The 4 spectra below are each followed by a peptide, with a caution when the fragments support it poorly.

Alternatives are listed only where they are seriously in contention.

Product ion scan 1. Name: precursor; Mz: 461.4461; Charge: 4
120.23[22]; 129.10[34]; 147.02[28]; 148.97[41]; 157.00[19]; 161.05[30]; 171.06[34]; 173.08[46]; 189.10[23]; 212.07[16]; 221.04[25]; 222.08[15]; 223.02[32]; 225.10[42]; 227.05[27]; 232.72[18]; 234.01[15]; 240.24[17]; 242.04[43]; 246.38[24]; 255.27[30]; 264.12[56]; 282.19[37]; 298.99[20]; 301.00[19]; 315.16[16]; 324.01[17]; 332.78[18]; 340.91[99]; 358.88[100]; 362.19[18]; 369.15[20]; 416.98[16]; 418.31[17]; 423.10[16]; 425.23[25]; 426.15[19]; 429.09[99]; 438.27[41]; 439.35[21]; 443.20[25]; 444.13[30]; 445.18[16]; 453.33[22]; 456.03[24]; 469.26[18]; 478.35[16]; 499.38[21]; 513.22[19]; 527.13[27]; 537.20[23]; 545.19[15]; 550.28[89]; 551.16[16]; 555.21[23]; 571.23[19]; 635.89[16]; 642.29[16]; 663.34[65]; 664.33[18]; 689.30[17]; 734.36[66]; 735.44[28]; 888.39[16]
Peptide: not identified

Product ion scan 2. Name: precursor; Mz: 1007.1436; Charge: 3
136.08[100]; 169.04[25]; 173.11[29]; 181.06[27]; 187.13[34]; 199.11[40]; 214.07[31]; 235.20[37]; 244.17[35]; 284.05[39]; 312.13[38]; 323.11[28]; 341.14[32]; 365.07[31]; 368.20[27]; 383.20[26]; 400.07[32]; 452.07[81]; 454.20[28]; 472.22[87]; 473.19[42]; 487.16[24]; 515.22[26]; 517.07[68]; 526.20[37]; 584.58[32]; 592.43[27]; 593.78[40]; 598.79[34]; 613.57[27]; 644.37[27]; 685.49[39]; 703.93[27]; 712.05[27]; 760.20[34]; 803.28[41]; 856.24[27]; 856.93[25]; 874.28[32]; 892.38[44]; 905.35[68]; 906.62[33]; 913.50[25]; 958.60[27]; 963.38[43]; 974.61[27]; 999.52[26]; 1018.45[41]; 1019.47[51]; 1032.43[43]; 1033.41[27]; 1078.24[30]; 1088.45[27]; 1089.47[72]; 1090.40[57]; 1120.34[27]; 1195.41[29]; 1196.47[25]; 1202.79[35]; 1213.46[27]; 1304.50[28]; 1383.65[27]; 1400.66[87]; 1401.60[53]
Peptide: no confident match

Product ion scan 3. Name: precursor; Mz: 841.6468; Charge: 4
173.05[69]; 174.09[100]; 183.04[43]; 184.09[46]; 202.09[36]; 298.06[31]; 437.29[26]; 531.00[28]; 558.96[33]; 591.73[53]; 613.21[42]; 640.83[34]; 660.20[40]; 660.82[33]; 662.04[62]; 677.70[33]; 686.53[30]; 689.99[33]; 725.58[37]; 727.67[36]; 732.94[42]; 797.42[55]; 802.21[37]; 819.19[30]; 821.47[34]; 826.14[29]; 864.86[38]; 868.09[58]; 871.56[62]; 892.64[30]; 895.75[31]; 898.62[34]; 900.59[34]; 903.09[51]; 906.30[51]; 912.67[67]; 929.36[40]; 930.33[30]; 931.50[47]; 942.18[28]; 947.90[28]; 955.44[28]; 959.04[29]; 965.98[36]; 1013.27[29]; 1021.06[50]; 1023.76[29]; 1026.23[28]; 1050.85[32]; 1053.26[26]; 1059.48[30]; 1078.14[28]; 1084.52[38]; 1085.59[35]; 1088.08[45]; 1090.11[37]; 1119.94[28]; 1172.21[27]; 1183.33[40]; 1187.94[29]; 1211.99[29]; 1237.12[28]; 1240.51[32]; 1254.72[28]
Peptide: unknown

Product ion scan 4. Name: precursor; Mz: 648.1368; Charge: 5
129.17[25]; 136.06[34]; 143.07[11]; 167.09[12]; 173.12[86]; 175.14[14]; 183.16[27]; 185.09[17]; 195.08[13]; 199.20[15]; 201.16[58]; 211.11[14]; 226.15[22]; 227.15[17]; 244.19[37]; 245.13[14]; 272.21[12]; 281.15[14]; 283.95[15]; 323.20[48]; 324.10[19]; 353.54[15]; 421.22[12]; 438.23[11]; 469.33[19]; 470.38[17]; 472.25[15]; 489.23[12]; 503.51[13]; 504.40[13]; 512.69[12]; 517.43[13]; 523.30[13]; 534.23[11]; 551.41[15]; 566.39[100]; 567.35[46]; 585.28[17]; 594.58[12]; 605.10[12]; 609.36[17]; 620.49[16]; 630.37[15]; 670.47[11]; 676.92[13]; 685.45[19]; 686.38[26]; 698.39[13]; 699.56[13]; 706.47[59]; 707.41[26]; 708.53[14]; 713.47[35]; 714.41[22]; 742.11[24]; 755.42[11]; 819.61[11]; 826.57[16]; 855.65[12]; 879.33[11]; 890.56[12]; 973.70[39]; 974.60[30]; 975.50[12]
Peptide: unknown

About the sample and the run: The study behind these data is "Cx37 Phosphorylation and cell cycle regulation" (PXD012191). Sample: Mus musculus. The study maps phosphorylation sites on connexin 37 that regulate growth arrest, proliferation or death. Rat insulinoma cells inducibly expressing mouse Cx37 were induced with doxycycline for 24 h, left untreated or treated with a PKC activator (phorbol ester) or a PKC inhibitor (bisindolylmaleimide), and Cx37 was immunoprecipitated for phosphosite mapping. Cx37 immunoprecipitated (anti-V5 or anti-Cx37), SDS-PAGE, Coomassie band excised, in-gel trypsin digestion, C18 desalting; nanoLC on 50 cm EASY-Spray C18, positive ESI, Orbitrap Fusion Lumos MS/MS. Instrument | Orbitrap Fusion Lumos. Fragments were measured at unit resolution, so match them within 0.5 m/z.